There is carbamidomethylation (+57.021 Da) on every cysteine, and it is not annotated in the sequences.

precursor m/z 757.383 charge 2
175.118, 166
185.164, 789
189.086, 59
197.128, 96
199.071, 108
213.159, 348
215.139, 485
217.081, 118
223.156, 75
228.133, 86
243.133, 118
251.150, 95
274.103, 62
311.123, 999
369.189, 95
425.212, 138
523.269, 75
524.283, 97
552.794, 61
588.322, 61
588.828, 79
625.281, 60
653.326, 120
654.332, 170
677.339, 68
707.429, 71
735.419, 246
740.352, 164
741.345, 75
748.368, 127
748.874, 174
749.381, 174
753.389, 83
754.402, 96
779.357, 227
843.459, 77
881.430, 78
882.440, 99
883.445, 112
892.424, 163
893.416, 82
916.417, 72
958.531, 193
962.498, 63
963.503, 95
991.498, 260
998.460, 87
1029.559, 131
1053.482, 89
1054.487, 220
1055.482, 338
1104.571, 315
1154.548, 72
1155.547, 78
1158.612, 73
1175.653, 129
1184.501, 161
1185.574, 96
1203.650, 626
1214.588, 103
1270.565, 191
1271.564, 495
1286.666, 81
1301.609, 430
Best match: LVSGIQHPGSAGVYE (very high)
Monoisotopic mass: 1512.7573 Da | Bond coverage: 8 of 14 | Neutral mass: 1512.751 Da | Peptide ends: one end was not made by the enzyme | Order not fixed by the main ion series: L1-V2, G4-Q6, P8-G9, S10-A11, Y14-E15
Fragment ions: a2 (185.164), b2 (213.159), AGV internal (228.133), y2 (311.123), b11++ (524.283), b12++ (552.794), y6 (625.281), b7 (735.419), prec-H2O++ (748.368), prec-NH3++ (748.874), prec-NH3++ isotope (749.381), y8 (779.357), y9 (916.417), b11-H2O (1029.559), b12 (1104.571), a13 (1175.653), b13 (1203.650), y12 (1214.588), y13 (1301.609)

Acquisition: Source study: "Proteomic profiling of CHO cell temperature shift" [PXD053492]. The sample was taken from Cricetulus griseus. Sample details: strain: CHO-K1 (monoclonal antibody producing); material: cells; medium: SFM-II; treatment: temperature shift to 31 °C. Digestion of the proteins employed trypsin. Spectra from Orbitrap Eclipse, fragmentation method HCD.